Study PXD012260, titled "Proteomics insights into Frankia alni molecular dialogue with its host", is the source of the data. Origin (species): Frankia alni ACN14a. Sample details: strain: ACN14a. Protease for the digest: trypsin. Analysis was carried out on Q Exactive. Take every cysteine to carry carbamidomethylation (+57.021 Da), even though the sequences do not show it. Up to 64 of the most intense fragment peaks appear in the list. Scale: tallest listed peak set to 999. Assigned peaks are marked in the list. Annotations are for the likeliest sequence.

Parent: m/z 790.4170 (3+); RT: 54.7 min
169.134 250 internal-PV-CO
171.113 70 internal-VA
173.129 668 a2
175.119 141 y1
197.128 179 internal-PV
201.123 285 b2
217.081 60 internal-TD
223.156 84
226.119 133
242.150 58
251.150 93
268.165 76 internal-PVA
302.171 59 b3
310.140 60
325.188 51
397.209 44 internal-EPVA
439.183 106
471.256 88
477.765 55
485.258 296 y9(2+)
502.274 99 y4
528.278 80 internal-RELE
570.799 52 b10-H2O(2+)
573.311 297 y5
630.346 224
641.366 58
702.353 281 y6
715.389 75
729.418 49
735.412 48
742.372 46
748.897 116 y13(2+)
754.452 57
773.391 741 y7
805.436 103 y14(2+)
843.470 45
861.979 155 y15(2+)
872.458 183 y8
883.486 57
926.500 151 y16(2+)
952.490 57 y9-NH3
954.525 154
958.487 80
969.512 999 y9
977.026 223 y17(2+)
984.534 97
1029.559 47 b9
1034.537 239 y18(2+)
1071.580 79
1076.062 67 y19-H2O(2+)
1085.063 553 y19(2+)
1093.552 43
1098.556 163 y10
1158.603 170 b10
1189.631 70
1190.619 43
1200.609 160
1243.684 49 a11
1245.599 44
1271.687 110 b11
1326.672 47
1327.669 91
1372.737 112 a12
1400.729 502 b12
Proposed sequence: SLTDTELIRELEPVAEANVNR
Chance of being right: 99%
PTMs: none; Calculated monoisotopic mass: 2368.2234 Da; Precursor error: +2.4 ppm; Matched intensity: 77%; From protein: Acyl-ACP desaturase (FRAAL0670, Q0RSW0); Position in protein: 3-23; Order not fixed by the main ion series: S1-L2, N18-N20